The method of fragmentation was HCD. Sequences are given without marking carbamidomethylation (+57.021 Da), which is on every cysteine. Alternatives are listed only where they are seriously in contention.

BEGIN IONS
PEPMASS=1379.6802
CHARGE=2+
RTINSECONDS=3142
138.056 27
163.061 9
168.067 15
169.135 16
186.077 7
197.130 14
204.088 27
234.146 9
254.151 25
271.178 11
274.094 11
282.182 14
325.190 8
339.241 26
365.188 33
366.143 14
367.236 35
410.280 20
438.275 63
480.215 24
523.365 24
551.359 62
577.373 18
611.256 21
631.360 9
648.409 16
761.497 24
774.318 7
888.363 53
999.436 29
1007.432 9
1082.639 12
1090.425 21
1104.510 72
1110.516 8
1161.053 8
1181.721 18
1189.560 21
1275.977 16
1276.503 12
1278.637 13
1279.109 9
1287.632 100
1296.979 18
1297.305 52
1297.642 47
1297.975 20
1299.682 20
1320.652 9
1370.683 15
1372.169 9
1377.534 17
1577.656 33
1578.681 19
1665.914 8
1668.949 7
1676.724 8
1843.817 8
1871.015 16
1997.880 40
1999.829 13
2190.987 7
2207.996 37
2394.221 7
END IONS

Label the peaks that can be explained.
int PV-CO = 169.135 | int PV = 197.130 | y2 = 234.146 | int PVG = 254.151 | b3 = 282.182 | y3 = 365.188 | int LPVG = 367.236 | a5 = 410.280 | b5 = 438.275 | y4 = 480.215 | a6 = 523.365 | b6 = 551.359 | int PVGLPL = 577.373 | y5 = 611.256 | int PLPSHV = 631.360 | b7 = 648.409 | b8 = 761.497 | y6 = 774.318 | y8 = 888.363 | y19²⁺ = 999.436 | b11 = 1082.639 | y10 = 1090.425 | y21²⁺ = 1104.510 | y22²⁺ = 1161.053 | b12 = 1181.721 | y23²⁺ = 1189.560 | y12 = 1276.503 | y25-NH3²⁺ = 1279.109 | y25²⁺ = 1287.632 | b26-H2O²⁺ = 1297.642 | precursor-H2O²⁺ = 1370.683 | y13 = 1377.534 | y15 = 1577.656 | b17 = 1668.949 | y16 = 1676.724 | b19 = 1871.015 | y19 = 1997.880 | y21-NH3 = 2190.987 | y21 = 2207.996

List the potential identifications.
ALPVGLPLPSHVSLTGESDGGYMDMSK
ID confidence: near certain, 99%

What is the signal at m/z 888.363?
At m/z 888.363 the ion is y8, which denotes the last 8 residues (GGYMDMSK), charge 1+.

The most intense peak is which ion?
That's y25²⁺ at m/z 1287.632, in other words the last 25 residues (PVGLPLPSHVSLTGESDGGYMDMSK), charge 2+.